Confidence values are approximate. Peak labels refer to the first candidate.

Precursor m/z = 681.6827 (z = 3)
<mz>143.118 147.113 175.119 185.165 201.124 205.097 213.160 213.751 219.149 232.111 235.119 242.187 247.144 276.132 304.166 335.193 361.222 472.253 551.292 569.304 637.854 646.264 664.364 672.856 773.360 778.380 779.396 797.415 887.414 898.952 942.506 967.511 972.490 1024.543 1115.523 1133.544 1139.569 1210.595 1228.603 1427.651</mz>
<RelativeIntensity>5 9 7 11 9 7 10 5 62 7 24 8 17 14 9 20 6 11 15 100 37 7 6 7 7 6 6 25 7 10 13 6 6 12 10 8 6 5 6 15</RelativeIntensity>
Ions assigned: 147.113 y1 +K; 335.193 y3 +ST; 472.253 y4 +H; 569.304 y5 +P; 797.415 y7 +DI; 1024.543 y10 +GGI; 1139.569 y11 +D; 1210.595 y12 +A; 1427.651 y14 +GC[Carbamidomethyl]; 778.380 y15 2+ +K; 898.952 y18 2+ +GAL; 972.490 y19 2+ +F; 247.144 b2 +VF; 304.166 b3 +G; 1133.544 b12; 551.292 y5-H2O; 1115.523 b12-H2O; 1228.603 b13-H2O; 219.149 a2; 205.097 internal FG; 235.119 internal PH; 242.187 internal LK; 276.132 internal FGA
Match: VFGALKGC[Carbamidomethyl]ADGGIDIPHSTK (very strong)
PTMs: carbamidomethylation on C8 | Calculated monoisotopic mass: 2042.0255 Da | Mass error: +0.4 ppm | Taxon: Dreissena polymorpha

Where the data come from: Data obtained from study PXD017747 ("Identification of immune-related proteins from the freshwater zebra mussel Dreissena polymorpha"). Source species: Dreissena polymorpha. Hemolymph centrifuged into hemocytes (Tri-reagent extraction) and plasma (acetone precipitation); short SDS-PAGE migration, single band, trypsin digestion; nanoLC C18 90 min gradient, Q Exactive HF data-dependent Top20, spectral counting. The enzyme used for digestion was trypsin. The instrument was Q Exactive HF.